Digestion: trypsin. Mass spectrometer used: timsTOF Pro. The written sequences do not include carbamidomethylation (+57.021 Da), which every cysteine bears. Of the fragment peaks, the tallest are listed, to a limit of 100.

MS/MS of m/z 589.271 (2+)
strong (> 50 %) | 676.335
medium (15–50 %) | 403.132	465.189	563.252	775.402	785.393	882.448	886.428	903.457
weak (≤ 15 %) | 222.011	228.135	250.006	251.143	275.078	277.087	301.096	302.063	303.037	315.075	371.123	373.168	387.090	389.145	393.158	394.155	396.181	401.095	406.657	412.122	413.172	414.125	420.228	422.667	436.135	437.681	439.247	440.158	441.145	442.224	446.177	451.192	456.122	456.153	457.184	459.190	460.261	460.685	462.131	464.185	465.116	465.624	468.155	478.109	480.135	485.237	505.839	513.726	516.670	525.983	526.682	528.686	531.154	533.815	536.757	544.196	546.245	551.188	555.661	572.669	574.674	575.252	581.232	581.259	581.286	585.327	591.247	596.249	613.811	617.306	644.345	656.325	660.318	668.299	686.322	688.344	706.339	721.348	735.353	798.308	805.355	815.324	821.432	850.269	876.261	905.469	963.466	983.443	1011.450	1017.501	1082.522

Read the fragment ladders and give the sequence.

The uncharged mass of the precursor at m/z 589.271 (2+) is 1176.527 Da.

From a start of water plus a proton (19.018), the y ions read from the C-terminal end:
y 464.185: +445.167 = a stretch of undetermined residues
y 563.252: +99.067 = V
y 676.335: +113.083 = L/I
y 775.402: +99.067 = V
y 903.457: +128.055 = Q
y 1017.501: +114.044 = N
Last y ion to MH+: 160.03 = C(+57.02)

The b ladder begins at 1.007 (a proton) and is read from the N-terminus:
b2 275.078: +274.071 = a gap that may be C(+57.02) + N (this step gives no order)
b3 403.132: +128.054 = Q

So far the sequence reads CNQVLV[445.167], with masses in place of the unread parts. Read L as L or I.

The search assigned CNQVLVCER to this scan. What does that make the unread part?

- C[Carbamidomethyl]ER: calculated 445.174, observed 445.167
Peptide mass: 1176.538 Da (calculated).

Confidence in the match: 99%
Annotation:
676.335  y5
563.252  y4
775.402  y6
886.428  y7-NH3
403.132  b3
903.457  y7
464.185  y3
446.177  y3-H2O
275.078  b2
389.145  internal-VCE
1017.501  y8